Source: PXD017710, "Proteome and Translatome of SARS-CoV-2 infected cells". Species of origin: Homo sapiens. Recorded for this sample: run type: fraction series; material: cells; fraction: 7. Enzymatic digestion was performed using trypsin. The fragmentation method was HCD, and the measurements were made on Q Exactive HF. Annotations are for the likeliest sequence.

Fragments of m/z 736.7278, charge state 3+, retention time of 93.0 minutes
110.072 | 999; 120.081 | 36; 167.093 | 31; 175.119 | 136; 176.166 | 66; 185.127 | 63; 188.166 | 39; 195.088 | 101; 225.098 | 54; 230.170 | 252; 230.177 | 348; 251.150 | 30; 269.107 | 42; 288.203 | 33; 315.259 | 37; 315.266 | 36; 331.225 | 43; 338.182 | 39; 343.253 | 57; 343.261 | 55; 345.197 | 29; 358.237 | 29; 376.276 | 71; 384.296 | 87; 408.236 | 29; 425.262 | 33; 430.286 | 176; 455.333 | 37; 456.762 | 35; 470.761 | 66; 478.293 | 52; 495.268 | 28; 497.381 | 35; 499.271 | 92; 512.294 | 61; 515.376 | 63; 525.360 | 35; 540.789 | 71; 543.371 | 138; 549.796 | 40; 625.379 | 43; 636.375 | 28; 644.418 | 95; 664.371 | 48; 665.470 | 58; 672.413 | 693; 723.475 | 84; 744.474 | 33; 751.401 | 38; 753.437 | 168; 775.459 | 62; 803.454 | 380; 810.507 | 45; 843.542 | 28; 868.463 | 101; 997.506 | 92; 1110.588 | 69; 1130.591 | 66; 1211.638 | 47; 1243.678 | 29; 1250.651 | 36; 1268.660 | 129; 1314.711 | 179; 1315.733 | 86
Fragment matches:
175.12,y1
288.20,y2
425.26,y3
512.29,y4
625.38,y5
753.44,y6
868.46,y7
997.51,y8
1110.59,y9
1211.64,y10
1268.66,y11
343.25,b1
430.29,b2
543.37,b3
672.41,b4
803.45,b5
470.76,b6^2+
499.27,b7^2+
549.80,b8^2+
408.24,y3-NH3
495.27,y4-NH3
1250.65,y11-H2O
525.36,b3-H2O
540.79,b8-H2O^2+
315.26,a1
515.38,a3
644.42,a4
775.46,a5
167.09,internal HG-CO
195.09,internal HG
225.10,internal SH
251.15,internal HL
269.11,internal MH
338.18,internal LSH
110.07,imm(H)
230.17,cleaved tag
Putative peptide: [TMT6plex]-ISIEMHGTLEDQLSHLR
Confidence: very strong, 99%
Next best: none close
Calculated mass: 2207.1571 Da
Precursor error: +2.0 ppm
Explained intensity: 72%
Cleavages seen: 16 of 16
Protein: Alpha-actinin-1 (ACTN1, P12814)
Position in protein: 656-672
Protein's organism: Homo sapiens
Stretches of unproven order: none